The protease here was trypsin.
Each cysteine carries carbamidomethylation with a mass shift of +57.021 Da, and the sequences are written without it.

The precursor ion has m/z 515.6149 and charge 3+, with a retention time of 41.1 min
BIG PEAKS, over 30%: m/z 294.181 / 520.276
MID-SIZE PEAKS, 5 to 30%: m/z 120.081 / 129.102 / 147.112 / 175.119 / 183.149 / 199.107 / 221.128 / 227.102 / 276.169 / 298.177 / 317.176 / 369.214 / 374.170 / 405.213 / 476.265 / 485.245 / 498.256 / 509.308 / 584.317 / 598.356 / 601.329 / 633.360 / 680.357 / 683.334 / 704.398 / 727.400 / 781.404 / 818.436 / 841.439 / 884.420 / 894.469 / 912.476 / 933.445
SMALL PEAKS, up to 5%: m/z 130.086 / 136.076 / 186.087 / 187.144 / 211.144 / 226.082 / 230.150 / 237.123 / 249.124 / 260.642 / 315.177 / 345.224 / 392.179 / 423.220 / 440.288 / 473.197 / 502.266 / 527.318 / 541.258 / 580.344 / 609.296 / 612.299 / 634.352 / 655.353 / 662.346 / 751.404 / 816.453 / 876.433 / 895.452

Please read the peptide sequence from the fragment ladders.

The precursor ion at m/z 515.6149 carries charge 3+, so its neutral mass is 1543.823 Da.

Starting from water plus a proton (19.018), the y series reads from the C-terminus:
y1 147.112: +128.094 = K
y2 294.181: +147.069 = F
y3 423.220: +129.039 = E
y4 520.276: +97.056 = P
y5 633.360: +113.084 = L/I
y6 704.398: +71.038 = A
y7 818.436: +114.038 = N
Taking the last y ion from MH+ leaves 726.39 = an open gap

Starting from a proton (1.007), the b series reads from the N-terminus:
b2 230.150: +229.143 = a gap, perhaps K + T
b4 440.288: +210.138 = a gap, perhaps L/I + P
b5 527.318: +87.030 = S
b6 598.356: +71.038 = A
b7 727.400: +129.044 = E
b8 841.439: +114.039 = N
b9 912.476: +71.037 = A

That gives {229.143}{210.138}SAENALPEFK; these steps do not settle the rest. Mass does not tell L from I, so L stands for either.

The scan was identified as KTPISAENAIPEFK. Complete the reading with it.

229.143: KT, 229.143 by calculation
210.138: PI, 210.137 by calculation
Peptide mass: 1543.825 Da (calculated).

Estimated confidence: almost certain
Ion assignments:
120.081 F immonium
129.102 y1-H2O
130.086 y1-NH3
147.112 y1
183.149 PI-CO internal
186.087 NA internal
199.107 TP internal
211.144 PI internal
227.102 PE internal
230.150 b2
260.642 y4++
276.169 y2-H2O
294.181 y2
298.177 PIS internal
369.214 PISA internal
374.170 PEF internal
405.213 y3-H2O
423.220 y3
440.288 b4
498.256 PISAE internal
502.266 y4-H2O
509.308 b5-H2O
520.276 y4
527.318 b5
580.344 b6-H2O
598.356 b6
612.299 PISAEN internal
633.360 y5
704.398 y6
727.400 b7
818.436 y7
841.439 b8
894.469 b9-H2O
895.452 b9-NH3
912.476 b9
Looks chimeric with: RVNDVANDWMAVR (3+), giving y1 175.119, y3 345.224, y4 476.265, b4 485.245, b5 584.317, b6 655.353, y5 662.346, b8 884.420